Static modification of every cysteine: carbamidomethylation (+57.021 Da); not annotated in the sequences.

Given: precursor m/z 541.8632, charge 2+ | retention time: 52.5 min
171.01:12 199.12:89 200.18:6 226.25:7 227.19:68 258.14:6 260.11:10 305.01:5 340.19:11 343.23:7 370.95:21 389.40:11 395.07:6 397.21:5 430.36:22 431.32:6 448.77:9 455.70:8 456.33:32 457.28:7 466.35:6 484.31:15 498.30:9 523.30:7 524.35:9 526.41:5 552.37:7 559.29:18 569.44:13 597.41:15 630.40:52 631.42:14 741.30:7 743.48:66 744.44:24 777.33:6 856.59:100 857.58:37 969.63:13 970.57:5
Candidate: LLLLAEGLLK - secure
Mods: none | Chemical formula: C52H95N11O13 | Calculated monoisotopic mass: 1081.7111 Da | Bonds covered: 7 of 9 | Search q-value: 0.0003 | Order not shown by the fragments: G7-L8, L9-K10
Labelled peaks:
* 199.12 = a2
* 227.19 = b2
* 260.11 = y2
* 340.19 = b3
* 430.36 = y4
* 431.32 = y4 13C
* 524.35 = b5
* 559.29 = y5
* 630.40 = y6
* 631.42 = y6 13C
* 743.48 = y7
* 744.44 = y7 13C
* 856.59 = y8
* 857.58 = y8 13C
* 969.63 = y9
* 970.57 = y9 13C

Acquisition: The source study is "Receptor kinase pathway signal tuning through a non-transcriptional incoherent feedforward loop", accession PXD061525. Organism: Arabidopsis thaliana. Conditions of this sample: treatment: CLE45 peptide; material: roots; dose: 20 nM; time: 3 h treatment; extract: anti-GFP immunoprecipitate, gel lane 15-250 kDa. The peptides come from proteins digested with trypsin. Data were collected on Orbitrap Fusion. MS2 resolution: low (0.5 m/z tolerance).